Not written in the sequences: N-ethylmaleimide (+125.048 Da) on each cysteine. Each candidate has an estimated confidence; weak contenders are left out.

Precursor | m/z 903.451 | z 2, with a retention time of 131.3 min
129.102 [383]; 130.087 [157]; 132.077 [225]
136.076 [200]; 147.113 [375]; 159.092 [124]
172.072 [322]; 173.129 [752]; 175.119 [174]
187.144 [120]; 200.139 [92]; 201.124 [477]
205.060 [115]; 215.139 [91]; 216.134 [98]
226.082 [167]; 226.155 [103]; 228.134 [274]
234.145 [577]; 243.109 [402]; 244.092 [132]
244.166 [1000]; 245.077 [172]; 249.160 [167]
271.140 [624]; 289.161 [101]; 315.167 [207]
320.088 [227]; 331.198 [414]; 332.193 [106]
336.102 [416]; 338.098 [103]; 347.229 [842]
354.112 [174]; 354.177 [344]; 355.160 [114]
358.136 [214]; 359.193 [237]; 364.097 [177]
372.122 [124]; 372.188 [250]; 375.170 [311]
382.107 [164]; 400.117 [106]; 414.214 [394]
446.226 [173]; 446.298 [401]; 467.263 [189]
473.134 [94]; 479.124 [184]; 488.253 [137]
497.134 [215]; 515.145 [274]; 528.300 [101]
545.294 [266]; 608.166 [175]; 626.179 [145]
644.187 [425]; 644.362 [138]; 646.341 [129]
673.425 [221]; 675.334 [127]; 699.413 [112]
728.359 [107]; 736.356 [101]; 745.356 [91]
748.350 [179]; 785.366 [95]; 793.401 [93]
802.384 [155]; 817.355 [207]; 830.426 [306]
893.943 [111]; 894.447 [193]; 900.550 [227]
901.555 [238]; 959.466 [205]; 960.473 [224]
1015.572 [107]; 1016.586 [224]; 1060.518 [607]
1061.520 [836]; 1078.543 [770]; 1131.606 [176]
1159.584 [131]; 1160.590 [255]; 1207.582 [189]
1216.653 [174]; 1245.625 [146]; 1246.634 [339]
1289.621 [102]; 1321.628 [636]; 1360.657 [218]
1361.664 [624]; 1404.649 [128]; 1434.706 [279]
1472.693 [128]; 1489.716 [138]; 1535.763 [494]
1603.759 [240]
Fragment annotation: 147.113 (y1); 234.145 (y2); 331.198 (y3); 446.226 (y4); 545.294 (y5); 646.341 (y6); 1078.543 (y10); 1207.582 (y11); 1321.628 (y12); 1434.706 (y13); 1535.763 (y14); 172.072 (b2); 271.140 (b3); 372.188 (b4); 728.359 (b7); 129.102 (y1-H2O); 130.087 (y1-NH3); 216.134 (y2-H2O); 1061.520 (y10-NH3); 354.177 (b4-H2O); 355.160 (b4-NH3); 467.263 (b5-H2O); 894.447 (precursor-H2O^2)
Sequence: NGVTINQ[+0.9840]PTSFTVDPSK (confidence 95%)
PTMs: deamidation on Q7
Formula: C78H124N20O29
Intensity explained: 31%
Backbone bonds with an ion: 12 of 16
Source protein: Filamin-A (cher, Q9VEN1)
Residues: 656-672
Organism: Drosophila melanogaster
Order not fixed by the main ion series: N1-G2, P8-F11

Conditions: The origin of the sample is Drosophila melanogaster. Recorded for this sample: strain: S2R+; material: cells; genotype: control knockdown (lacZ dsRNA). The proteins were cleaved with trypsin. The mass spectrometer used was Q Exactive Plus, with HCD as the fragmentation method.